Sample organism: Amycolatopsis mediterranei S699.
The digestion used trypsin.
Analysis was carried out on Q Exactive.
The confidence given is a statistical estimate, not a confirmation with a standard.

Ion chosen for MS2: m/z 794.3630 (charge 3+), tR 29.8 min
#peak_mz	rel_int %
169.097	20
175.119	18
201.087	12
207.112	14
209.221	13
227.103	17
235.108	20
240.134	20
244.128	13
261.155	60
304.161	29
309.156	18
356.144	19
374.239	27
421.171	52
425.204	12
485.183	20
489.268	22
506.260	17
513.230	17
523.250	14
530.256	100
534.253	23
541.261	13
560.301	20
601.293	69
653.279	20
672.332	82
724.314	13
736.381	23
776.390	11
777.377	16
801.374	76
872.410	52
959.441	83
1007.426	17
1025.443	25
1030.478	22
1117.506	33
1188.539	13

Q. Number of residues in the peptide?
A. Its length is 23 residues.

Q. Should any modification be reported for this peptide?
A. No reportable modification.

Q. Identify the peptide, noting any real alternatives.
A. EDKPAPEEEPAASASAEAAPEER
Probability correct: 99%
Alternatives: n/a

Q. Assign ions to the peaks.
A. y1 at 175.119; y2 at 304.161; y4 at 530.256; y5 at 601.293; y6 at 672.332; y7 at 801.374; y8 at 872.410; y9 at 959.441; y10 at 1030.478; y11 at 1117.506; y12 at 1188.539; b5 at 541.261; b9 at 1025.443; b3-NH3 at 356.144; b4-NH3++ at 227.103; b5-H2O at 523.250; b9-H2O at 1007.426; int(PA) at 169.097; int(AE) at 201.087; int(PAA) at 240.134; int(DK) at 244.128; int(PAPEEE) at 653.279